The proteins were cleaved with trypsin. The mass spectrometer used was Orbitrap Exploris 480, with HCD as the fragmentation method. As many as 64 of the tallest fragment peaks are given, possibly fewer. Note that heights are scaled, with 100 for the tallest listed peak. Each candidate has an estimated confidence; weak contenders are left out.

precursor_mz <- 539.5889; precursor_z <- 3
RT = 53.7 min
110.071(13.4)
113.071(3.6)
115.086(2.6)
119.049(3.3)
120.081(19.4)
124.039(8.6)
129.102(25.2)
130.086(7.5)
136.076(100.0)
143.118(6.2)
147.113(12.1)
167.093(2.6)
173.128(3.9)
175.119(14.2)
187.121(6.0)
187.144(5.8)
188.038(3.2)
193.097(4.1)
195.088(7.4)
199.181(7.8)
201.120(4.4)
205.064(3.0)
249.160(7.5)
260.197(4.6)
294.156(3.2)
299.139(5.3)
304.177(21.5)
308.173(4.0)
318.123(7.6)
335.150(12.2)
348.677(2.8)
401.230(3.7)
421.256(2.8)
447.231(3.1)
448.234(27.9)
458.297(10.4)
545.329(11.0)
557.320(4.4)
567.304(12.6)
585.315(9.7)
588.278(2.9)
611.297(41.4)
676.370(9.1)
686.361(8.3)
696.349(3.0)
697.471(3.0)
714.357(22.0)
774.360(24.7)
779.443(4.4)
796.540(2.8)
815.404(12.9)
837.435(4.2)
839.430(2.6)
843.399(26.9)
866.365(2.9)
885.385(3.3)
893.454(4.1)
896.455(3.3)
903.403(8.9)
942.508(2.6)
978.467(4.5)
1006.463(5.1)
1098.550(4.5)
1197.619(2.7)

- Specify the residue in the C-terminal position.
  R, arginine.

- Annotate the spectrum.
  - 175.119: y1
- 335.150: y2
- 448.234: y3
- 611.297: y4
- 774.360: y5
- 903.403: y6
- 304.177: b2
- 401.230: b3
- 201.120: b3 2+
- 585.315: b5
- 714.357: b6
- 843.399: b7
- 1006.463: b8
- 318.123: y2-NH3
- 885.385: y6-H2O
- 567.304: b5-H2O
- 696.349: b6-H2O
- 348.677: b6-H2O 2+
- 557.320: a5
- 686.361: a6
- 815.404: a7
- 978.467: a8
- 120.081: imm F
- 136.076: imm Y

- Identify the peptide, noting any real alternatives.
  RFPPSEEYYLC(cam)R
Posterior probability: 99%

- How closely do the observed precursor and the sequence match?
  By calculation the m/z is 539.5890, which means an error of -0.3 ppm.

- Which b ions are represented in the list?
  b2, b3, b5, b6, b7 and b8.

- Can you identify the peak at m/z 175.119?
  The identity of the m/z 175.119 peak is y1: the last residue (R), charge 1+.